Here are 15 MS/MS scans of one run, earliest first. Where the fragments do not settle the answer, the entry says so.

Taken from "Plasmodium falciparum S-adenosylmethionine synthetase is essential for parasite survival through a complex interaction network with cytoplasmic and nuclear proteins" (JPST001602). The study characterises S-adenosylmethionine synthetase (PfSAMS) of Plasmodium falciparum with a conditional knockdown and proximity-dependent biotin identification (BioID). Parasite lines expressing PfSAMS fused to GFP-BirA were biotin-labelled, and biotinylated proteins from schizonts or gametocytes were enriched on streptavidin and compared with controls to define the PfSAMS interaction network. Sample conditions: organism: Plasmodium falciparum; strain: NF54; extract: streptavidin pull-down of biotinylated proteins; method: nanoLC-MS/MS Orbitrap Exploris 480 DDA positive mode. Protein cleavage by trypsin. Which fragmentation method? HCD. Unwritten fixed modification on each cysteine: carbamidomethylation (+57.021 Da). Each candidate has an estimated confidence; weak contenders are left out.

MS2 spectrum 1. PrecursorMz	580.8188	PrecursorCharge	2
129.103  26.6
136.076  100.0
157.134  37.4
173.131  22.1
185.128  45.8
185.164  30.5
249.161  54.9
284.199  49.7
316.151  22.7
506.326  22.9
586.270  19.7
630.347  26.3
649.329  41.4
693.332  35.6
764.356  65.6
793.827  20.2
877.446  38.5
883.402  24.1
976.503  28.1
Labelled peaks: {"649.329": "y7", "764.356": "y8", "877.446": "y9", "976.503": "y10", "185.128": "b2", "284.199": "b3", "157.134": "a2"}
Call: AIVIDAGSTGTR (high, 90%)
Calculated monoisotopic mass: 1159.6197 Da
Matched intensity: 43%

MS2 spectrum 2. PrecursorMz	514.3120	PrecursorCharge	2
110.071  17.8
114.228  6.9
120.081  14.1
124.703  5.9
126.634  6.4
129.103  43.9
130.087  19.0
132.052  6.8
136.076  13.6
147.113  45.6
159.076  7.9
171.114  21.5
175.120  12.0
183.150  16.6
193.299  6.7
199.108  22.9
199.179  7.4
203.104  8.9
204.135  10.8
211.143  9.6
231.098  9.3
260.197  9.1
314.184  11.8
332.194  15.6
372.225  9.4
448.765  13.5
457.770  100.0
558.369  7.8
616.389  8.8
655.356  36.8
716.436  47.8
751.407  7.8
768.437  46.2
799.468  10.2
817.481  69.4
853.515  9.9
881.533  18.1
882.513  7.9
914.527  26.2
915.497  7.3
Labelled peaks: {"147.113": "y1", "204.135": "y2", "332.194": "y3", "558.369": "y5", "716.436": "y7", "817.481": "y8", "914.527": "y9", "457.770": "y9 2+", "211.143": "b2", "129.103": "y1-H2O", "130.087": "y1-NH3", "314.184": "y3-H2O", "799.468": "y8-H2O", "448.765": "y9-H2O 2+", "183.150": "a2", "159.076": "internal-TG", "171.114": "internal-PT-CO", "199.108": "internal-PT"}
Call: IPTGTLIQGK (very high, 99%)
Calculated monoisotopic mass: 1026.6073 Da
Matched intensity: 64%

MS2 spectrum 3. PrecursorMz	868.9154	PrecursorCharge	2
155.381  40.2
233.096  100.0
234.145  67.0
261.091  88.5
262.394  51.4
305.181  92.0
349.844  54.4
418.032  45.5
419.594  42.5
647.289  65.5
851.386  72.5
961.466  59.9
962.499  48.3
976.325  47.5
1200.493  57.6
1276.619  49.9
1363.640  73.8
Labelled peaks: {"234.145": "y2", "305.181": "y3", "961.466": "y9", "1276.619": "y12", "1363.640": "y13", "261.091": "b2", "233.096": "a2"}
Call: EMLSDSLNNSNNIASK (high, 90%)
Calculated monoisotopic mass: 1735.8047 Da
Matched intensity: 50%

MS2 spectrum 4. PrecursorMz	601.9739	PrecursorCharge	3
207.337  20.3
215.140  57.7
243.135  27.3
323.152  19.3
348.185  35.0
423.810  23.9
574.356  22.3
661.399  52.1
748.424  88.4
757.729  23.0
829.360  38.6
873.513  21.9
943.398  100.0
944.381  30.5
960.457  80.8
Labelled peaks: {"348.185": "y3", "574.356": "y5", "661.399": "y6", "748.424": "y7", "829.360": "b7", "943.398": "b8"}
Call: KPETEDENISSLINSK (high, 90%)
Calculated monoisotopic mass: 1802.8898 Da
Matched intensity: 52%

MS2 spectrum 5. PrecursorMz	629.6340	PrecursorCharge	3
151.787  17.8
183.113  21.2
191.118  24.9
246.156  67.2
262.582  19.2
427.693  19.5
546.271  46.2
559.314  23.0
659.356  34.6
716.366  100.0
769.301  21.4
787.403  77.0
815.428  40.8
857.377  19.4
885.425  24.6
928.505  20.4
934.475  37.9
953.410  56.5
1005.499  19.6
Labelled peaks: {"246.156": "y2", "546.271": "y5", "659.356": "y6", "716.366": "y7", "787.403": "y8", "934.475": "y9", "1005.499": "y10", "769.301": "b6", "953.410": "b8"}
Call: LDEHNCLAFAGLNADAR (very high, 99%)
Calculated monoisotopic mass: 1885.8741 Da
Matched intensity: 67%

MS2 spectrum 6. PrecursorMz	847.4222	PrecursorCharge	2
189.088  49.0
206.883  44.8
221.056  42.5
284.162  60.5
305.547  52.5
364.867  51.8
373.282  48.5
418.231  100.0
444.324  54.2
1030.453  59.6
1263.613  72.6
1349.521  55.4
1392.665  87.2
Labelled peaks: {"373.282": "y3", "444.324": "y4", "1263.613": "y11", "1392.665": "y12", "189.088": "b2", "284.162": "b3-H2O"}
Call: STIESTNCDEIALLK (high, 90%)
Calculated monoisotopic mass: 1692.8240 Da
Matched intensity: 48%

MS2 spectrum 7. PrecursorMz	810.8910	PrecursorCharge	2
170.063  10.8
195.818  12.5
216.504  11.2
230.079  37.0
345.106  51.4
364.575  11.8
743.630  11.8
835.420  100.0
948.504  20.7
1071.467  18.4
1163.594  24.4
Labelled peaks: {"835.420": "y7", "948.504": "y8", "1163.594": "y10", "230.079": "b2", "345.106": "b3"}
Call: NDDITNLPVNACFK (high, 90%)
Calculated monoisotopic mass: 1619.7614 Da
Matched intensity: 75%

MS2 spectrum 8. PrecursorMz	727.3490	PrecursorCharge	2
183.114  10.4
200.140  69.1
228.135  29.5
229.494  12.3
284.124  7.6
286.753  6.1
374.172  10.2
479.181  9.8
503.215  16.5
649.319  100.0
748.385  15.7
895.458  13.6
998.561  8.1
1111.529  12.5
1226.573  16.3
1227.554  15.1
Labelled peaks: {"649.319": "y5", "748.385": "y6", "895.458": "y7", "1111.529": "y9", "1226.573": "y10", "228.135": "b2", "200.140": "a2", "374.172": "internal-PFE", "479.181": "internal-DSEF", "503.215": "internal-PFEE"}
Call: NLDSEFVPFEEK (high, 90%)
Calculated monoisotopic mass: 1452.6773 Da
Matched intensity: 83%

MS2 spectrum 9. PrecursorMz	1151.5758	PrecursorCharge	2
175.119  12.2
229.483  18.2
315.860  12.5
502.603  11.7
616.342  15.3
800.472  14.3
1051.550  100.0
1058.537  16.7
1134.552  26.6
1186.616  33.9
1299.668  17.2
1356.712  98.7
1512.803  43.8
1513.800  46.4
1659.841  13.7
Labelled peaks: {"175.119": "y1", "616.342": "y5", "800.472": "y7", "1058.537": "y9", "1186.616": "y10", "1299.668": "y11", "1356.712": "y12", "1512.803": "y14", "1659.841": "y15", "1513.800": "y14 iso1"}
Call: IEDGNNFGVGIQEEAIQELAR (high, 90%)
Calculated monoisotopic mass: 2301.1237 Da
Matched intensity: 65%

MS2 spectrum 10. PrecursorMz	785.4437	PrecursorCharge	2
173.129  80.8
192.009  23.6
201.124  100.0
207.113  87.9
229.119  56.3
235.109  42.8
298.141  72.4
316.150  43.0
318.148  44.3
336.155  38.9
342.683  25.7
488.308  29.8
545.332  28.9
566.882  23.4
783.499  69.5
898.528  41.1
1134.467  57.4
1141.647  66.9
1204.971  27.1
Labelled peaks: {"488.308": "y4", "783.499": "y7", "898.528": "y8", "1141.647": "y11", "229.119": "b2", "316.150": "b3", "298.141": "b3-H2O", "201.124": "a2"}
Call: DLSIGSVDPVVVELK (high, 90%)
Calculated monoisotopic mass: 1568.8661 Da
Matched intensity: 50%

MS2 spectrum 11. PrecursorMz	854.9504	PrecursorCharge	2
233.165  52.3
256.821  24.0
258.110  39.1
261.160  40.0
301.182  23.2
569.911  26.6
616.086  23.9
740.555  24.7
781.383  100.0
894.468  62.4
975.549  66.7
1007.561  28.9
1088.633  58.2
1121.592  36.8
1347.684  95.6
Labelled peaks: {"781.383": "y7", "894.468": "y8", "1007.561": "y9", "1121.592": "y10", "1347.684": "y12", "261.160": "b2", "233.165": "a2"}
Call: FITPENLIGYSEIGR (high, 90%)
Calculated monoisotopic mass: 1707.8832 Da
Matched intensity: 59%

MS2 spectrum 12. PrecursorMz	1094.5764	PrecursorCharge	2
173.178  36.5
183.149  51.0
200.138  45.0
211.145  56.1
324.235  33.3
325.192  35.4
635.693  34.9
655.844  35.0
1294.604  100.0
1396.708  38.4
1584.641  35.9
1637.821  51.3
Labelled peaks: {"1294.604": "y11", "1637.821": "y14", "325.192": "b3", "200.138": "a2", "183.149": "internal-IP-CO", "211.145": "internal-IP"}
Call: NIPIILETPDITNDESIYK (low, 60%); alternatively none of these (low, 40%)

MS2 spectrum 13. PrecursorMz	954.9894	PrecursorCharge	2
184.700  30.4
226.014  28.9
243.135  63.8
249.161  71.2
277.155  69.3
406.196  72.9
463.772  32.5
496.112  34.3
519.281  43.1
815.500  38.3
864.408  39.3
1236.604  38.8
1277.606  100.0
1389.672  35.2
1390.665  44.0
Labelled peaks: {"864.408": "y7", "1277.606": "y11", "277.155": "b2", "406.196": "b3", "519.281": "b4", "249.161": "a2", "243.135": "internal-LE"}
Call: YLELIGNLESEMELQK (high, 90%)
Calculated monoisotopic mass: 1907.9550 Da
Matched intensity: 62%

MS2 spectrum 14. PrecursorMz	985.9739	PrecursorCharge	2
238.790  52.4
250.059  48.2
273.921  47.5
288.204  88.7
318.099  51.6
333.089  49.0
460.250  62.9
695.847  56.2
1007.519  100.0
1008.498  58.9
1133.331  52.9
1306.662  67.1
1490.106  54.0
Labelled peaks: {"288.204": "y2", "460.250": "y4", "1007.519": "y9", "1306.662": "y12"}
Call: YTDDGLDALTFIADGDLR (low, 60%); alternatively none of these (low, 40%)

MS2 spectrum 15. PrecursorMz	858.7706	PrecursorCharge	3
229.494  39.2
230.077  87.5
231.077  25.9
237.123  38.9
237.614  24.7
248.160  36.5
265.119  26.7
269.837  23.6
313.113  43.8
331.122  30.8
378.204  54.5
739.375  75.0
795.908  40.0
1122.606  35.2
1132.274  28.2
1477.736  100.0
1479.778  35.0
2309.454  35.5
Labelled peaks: {"248.160": "y2", "1477.736": "y12", "739.375": "y12 2+", "795.908": "y13 2+", "1122.606": "y18 2+", "230.077": "b2", "331.122": "b3", "313.113": "b3-H2O", "237.123": "internal-TY-CO", "265.119": "internal-TY", "378.204": "internal-TYL"}
Call: DNTYTYLILPEKFEEELIDTK (high, 90%)
Calculated monoisotopic mass: 2573.2789 Da
Matched intensity: 73%